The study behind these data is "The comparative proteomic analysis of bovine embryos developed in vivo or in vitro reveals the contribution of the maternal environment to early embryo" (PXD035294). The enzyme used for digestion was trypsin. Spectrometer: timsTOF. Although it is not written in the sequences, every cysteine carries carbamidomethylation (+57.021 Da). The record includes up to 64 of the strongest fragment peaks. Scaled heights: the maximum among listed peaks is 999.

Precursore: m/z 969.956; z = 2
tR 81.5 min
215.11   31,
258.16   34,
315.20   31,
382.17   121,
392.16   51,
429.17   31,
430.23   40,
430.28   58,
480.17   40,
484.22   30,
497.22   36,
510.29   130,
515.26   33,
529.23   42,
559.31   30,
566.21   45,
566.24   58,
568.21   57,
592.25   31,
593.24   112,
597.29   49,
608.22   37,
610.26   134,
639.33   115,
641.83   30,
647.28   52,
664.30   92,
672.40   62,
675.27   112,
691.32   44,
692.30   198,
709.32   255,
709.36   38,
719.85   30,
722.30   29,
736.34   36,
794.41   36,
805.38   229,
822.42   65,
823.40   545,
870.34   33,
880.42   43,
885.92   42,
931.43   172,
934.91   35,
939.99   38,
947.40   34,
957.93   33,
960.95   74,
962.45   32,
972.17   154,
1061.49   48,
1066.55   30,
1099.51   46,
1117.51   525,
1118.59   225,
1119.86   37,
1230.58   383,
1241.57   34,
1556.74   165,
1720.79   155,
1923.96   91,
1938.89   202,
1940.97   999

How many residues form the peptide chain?
16 amino acid residues.

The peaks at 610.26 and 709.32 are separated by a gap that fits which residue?
They sit 99.06 apart, and that matches valine (V) (residue mass 99.07).

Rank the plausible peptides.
{"AFYNNVLGEYEEYVTK": "99%"}

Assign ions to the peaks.
382.17 -> b3; 510.29 -> y4; 592.25 -> b5-H2O; 593.24 -> b5-NH3; 610.26 -> b5; 639.33 -> y5; 691.32 -> b6-H2O; 692.30 -> b6-NH3; 709.32 -> b6; 794.41 -> a7; 805.38 -> b7-NH3; 822.42 -> b7; 931.43 -> y7; 960.95 -> prec-H2O++; 1099.51 -> y9-H2O; 1117.51 -> y9; 1230.58 -> y10; 1720.79 -> y14; 1938.89 -> prec

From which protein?
Ornithine aminotransferase, mitochondrial (OAT, Q3ZCF5), residues 114 to 129; number of other genes with the same peptide: 1.